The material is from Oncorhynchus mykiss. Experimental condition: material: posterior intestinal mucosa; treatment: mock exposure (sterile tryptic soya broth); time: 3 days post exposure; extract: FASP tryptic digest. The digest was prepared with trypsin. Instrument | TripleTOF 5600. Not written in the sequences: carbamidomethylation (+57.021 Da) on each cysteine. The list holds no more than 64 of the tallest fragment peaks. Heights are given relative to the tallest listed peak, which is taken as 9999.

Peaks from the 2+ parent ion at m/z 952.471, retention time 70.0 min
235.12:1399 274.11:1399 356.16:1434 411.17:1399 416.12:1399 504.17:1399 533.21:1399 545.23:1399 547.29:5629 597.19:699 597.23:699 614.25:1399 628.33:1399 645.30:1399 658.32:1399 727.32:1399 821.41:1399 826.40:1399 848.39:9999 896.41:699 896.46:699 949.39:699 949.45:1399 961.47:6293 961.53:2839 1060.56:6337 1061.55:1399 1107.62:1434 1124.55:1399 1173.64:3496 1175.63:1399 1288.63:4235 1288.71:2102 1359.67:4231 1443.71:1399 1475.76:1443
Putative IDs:
1) VSVGSDADLVIWDSDAVR (0.90)
Share of listed intensity explained: 54%
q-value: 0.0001
Observed mass: 1902.927 Da
Stretches of unproven order: V1-D6, W12-D13, S14-R18
What each peak is: 547.29 is y5; 848.39 is y7; 961.47 is y8; 1060.56 is y9; 1173.64 is y10; 1288.63 is y11; 1359.67 is y12; 826.40 is b9-H2O; 504.17 is internal-WDSD